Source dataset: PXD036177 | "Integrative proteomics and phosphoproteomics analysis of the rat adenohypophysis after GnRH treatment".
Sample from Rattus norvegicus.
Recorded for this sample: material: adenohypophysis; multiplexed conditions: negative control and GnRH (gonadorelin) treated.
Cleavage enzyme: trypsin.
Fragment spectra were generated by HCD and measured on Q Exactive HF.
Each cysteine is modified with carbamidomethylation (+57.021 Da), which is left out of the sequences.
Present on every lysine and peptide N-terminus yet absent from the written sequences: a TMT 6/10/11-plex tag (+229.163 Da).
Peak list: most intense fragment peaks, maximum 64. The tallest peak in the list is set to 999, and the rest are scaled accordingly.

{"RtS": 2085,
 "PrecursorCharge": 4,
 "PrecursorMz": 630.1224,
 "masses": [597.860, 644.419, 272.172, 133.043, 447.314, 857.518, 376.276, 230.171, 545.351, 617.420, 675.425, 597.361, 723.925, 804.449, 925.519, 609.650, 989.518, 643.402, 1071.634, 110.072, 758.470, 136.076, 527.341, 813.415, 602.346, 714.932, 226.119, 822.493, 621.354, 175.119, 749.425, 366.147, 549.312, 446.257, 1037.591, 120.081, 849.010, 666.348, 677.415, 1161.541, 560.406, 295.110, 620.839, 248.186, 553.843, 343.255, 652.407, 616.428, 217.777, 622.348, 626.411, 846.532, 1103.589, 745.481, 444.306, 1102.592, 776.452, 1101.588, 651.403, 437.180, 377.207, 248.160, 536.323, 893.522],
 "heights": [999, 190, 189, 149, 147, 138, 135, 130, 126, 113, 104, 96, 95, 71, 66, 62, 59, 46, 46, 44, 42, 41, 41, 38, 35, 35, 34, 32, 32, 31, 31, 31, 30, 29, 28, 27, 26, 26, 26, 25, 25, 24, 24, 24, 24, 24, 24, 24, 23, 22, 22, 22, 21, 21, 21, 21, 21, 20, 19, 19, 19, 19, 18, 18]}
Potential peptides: {"LTTVCPTSKPQTQGLAK": 0.99}
Chemical formula: C102[13C]12H196N25[15N]3O32S | Calculated monoisotopic mass: 2516.4605 Da | Precursor mass error: +0.0 ppm | Matched intensity: 41% | Protein match: Proto-oncogene tyrosine-protein kinase Src (Src, Q9WUD9) | Neutral mass: 2516.460 Da
Interpreted peaks:
- 644.42: b4
- 133.04: imm C(cam)
- 447.31: y2
- 857.52: y12++
- 376.28: y1
- 230.17: whole tag
- 545.35: b3
- 617.42: y4
- 723.93: b9++
- 804.45: b5
- 643.40: int(PTSK)
- 1071.63: y8
- 758.47: y10++
- 527.34: b3-H2O
- 1037.59: y15++
- 849.01: y12-NH3++
- 560.41: y3
- 343.26: b1
- 616.43: a4
- 626.41: b4-H2O
- 846.53: y6
- 745.48: y5
- 444.31: b2
- 776.45: a5
- 536.32: y8++